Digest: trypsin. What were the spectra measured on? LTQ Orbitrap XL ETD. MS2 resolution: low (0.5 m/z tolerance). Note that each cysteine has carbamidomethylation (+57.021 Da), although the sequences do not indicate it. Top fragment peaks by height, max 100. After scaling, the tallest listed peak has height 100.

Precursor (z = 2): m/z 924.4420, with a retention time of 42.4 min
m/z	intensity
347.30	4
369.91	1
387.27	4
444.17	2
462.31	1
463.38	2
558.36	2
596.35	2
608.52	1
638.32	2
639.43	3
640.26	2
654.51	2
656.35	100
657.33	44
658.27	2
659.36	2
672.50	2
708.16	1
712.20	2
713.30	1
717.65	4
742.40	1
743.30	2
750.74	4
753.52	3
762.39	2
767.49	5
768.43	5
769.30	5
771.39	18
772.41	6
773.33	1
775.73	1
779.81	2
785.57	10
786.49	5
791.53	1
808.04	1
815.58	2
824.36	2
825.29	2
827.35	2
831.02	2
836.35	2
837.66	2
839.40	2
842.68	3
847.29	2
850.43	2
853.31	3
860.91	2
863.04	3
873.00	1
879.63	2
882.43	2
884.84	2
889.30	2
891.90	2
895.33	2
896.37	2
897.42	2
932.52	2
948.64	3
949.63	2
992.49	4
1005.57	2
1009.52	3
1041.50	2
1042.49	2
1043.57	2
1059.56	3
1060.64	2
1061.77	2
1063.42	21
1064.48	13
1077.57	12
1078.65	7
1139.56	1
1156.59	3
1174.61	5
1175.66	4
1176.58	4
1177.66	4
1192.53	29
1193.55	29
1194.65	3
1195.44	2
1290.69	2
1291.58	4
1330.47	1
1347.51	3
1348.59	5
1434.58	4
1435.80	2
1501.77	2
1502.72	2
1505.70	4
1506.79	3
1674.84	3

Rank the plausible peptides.
* SLAAASGNLYEDPPDATR (0.99)

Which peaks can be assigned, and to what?
mz,ion
656.35,y6
657.33,y6 iso1
1192.53,b12
1063.42,y9
771.39,y7
1064.48,y9 iso1
1077.57,b11
785.57,b9
1078.65,b11 iso1
772.41,y7 iso1
1174.61,b12-H2O
768.43,b9-NH3
786.49,b9 iso1
767.49,b9-H2O
1176.58,y10
1434.58,y13
347.30,y3
1505.70,y14
1506.79,y14 iso1
639.43,y6-NH3
948.64,b10
1059.56,b11-H2O
638.32,y6-H2O
1290.69,y11
824.36,y16^2
949.63,b10 iso1

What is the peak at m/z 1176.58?
m/z 1176.58 is labelled y10, which refers to the last 10 residues (LYEDPPDATR), charge 1+.

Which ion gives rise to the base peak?
The signal at m/z 656.35 is annotated y6: the last 6 residues (PPDATR), charge 1+.

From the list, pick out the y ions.
y3, y6, y7, y9, y10, y11, y13, y14 and y16.